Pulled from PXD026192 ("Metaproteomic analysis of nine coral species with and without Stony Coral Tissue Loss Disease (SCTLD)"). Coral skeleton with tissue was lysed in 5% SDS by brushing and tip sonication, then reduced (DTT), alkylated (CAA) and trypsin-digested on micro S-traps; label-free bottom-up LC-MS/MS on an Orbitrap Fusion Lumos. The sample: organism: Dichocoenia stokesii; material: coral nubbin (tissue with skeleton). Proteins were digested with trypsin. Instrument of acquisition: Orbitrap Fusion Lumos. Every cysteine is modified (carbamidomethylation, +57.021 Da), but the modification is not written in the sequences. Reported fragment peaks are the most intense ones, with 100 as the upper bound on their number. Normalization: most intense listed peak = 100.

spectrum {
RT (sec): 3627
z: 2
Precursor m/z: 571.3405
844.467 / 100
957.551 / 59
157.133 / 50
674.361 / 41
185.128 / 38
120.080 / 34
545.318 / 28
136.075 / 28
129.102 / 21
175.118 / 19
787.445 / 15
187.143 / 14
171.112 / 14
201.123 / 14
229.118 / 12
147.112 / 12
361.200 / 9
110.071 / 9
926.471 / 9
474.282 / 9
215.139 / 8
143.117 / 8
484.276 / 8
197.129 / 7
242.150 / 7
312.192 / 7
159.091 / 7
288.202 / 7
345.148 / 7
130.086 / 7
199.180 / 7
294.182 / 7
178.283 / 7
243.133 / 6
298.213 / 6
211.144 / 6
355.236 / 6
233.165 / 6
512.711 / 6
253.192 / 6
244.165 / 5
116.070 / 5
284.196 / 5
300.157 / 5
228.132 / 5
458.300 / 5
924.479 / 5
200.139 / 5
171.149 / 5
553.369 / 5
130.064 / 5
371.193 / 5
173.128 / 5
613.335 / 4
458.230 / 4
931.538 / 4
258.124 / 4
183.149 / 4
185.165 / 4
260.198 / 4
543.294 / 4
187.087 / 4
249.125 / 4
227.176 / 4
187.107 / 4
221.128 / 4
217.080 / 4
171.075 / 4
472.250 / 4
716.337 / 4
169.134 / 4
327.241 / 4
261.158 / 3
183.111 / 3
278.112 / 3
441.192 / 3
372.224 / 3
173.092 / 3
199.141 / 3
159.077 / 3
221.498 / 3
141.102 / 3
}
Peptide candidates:
1. ALLGLEAIWR (99%)
Mods: none
Chemical formula: C54H88N14O13
Mass error: +0.8 ppm
Backbone bonds with an ion: 8 of 9
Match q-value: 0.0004
Neutral mass: 1140.666 Da
Order not shown by the fragments: A1-L2
Fragment matches:
175.118,y1+
361.200,y2+
474.282,y3+
545.318,y4+
674.361,y5+
787.445,y6+
844.467,y7+
957.551,y8+
185.128,b2+
298.213,b3+
355.236,b4+
157.133,a2+
327.241,a4+
143.117,LG-CO internal
171.112,LG internal
199.180,LL-CO internal
215.139,LE-CO internal
227.176,LL internal
243.133,LE internal
284.196,LLG internal
300.157,GLE internal
371.193,GLEA internal
159.091,imm(W)